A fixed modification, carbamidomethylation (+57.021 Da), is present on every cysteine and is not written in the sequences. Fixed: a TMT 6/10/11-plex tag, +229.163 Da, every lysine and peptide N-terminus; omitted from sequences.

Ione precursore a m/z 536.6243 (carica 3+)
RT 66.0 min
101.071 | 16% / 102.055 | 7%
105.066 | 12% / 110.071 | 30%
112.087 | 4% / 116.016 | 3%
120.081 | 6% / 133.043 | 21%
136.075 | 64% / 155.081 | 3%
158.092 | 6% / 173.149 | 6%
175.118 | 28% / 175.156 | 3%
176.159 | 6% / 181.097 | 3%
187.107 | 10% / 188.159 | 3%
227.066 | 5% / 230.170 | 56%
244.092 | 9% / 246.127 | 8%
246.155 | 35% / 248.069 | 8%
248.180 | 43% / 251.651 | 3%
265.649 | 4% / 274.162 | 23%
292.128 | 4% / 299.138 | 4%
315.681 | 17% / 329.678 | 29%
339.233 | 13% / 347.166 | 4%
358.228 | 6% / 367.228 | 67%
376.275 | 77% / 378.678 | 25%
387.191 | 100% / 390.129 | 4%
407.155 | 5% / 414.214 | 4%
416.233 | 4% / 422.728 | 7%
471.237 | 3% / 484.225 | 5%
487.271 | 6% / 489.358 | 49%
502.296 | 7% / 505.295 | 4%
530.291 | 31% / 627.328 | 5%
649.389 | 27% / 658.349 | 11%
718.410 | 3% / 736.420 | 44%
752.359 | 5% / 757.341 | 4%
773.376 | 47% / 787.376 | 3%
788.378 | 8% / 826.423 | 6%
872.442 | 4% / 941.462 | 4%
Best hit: HYQDVSCLK
Match probability: 99%
Chemical formula: C65[13C]8H116N16[15N]2O20S
Precursor error: -2.0 ppm
Bonds covered: 8 of 8
From protein: WD repeat-containing protein 18 (Wdr18, Q4VBE8)
Position in protein: 120-128
Species: Mus musculus
Stretches of unproven order: none
Peak identities: 376.275 is y1, 489.358 is y2, 649.389 is y3, 736.420 is y4, 367.228 is b1, 530.291 is b2, 265.649 is b2++, 658.349 is b3, 329.678 is b3++, 773.376 is b4, 387.191 is b4++, 872.442 is b5, 718.410 is y4-H2O, 378.678 is b4-NH3++, 941.462 is b6-H2O, 471.237 is b6-H2O++, 339.233 is a1, 502.296 is a2, 187.107 is internal VS, 244.092 is internal QD, 248.069 is internal SC, 292.128 is internal YQ, 407.155 is internal YQD, 101.071 is Imm-Q, 110.071 is Imm-H, 133.043 is Imm-C(cam), 136.075 is Imm-Y, 230.170 is tag ion

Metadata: The biological source of the sample is Mus musculus. Recorded for this sample: material: primary lung fibroblasts; tmt channels: control, hypoosmotic, hyperosmotic, low temperature, high temperature (duplicates) mixed in one run. enzyme=trypsin. The measurements used Q Exactive as the mass spectrometer and HCD for fragmentation.